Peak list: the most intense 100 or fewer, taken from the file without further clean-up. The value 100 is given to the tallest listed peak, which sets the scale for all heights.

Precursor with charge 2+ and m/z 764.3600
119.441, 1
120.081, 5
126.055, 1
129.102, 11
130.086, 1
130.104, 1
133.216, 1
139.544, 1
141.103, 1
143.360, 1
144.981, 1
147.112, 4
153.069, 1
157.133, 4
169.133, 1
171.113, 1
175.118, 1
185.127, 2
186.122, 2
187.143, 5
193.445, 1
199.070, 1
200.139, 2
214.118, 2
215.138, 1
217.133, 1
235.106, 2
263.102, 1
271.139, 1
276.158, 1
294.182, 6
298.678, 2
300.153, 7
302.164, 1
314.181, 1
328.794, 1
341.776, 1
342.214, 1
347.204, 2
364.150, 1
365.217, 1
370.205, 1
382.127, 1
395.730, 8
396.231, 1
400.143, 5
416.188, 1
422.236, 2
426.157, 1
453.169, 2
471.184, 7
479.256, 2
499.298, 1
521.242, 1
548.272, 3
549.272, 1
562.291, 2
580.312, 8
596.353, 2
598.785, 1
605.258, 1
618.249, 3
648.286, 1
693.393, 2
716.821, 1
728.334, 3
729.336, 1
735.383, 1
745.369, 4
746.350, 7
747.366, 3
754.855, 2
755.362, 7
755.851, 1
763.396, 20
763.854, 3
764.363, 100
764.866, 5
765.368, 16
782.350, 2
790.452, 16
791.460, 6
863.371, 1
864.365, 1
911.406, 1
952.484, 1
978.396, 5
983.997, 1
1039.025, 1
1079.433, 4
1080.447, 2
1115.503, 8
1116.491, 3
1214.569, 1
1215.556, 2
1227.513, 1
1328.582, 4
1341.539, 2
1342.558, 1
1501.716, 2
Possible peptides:
1. [Carbamyl]-RNVGFESDTGGAFK (very strong)
Mods: carbamylation on the N-terminus | Calculated monoisotopic mass: 1526.7114 Da | Error: -3.9 ppm | Intensity explained: 50% | From protein: Nuclear pore complex protein Nup50 (NUP50, Q9UKX7) | Observed mass: 1526.705 Da | Residues the ladder does not order: G4-F5, S7-D8
What each peak is:
- 147.112: y1
- 294.182: y2
- 365.217: y3
- 422.236: y4
- 479.256: y5
- 580.312: y6
- 782.350: y8
- 911.406: y9
- 1115.503: y11
- 1214.569: y12
- 1328.582: y13
- 746.350: b6
- 129.102: y1-H2O
- 130.086: y1-NH3
- 347.204: y3-H2O
- 562.291: y6-H2O
- 598.785: y12-H2O++
- 728.334: b6-H2O
- 755.362: precursor-H2O++
- 764.363: precursor++
- 271.139: internal-NVG
- 364.150: internal-FES
- 120.081: imm(F)
- 130.104: y1-H2O iso1
- 729.336: b6-H2O iso1
- 764.866: precursor++ iso1

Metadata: Sample origin: Homo sapiens. Proteins were cut into peptides with trypsin. Ion dissociation was performed by HCD.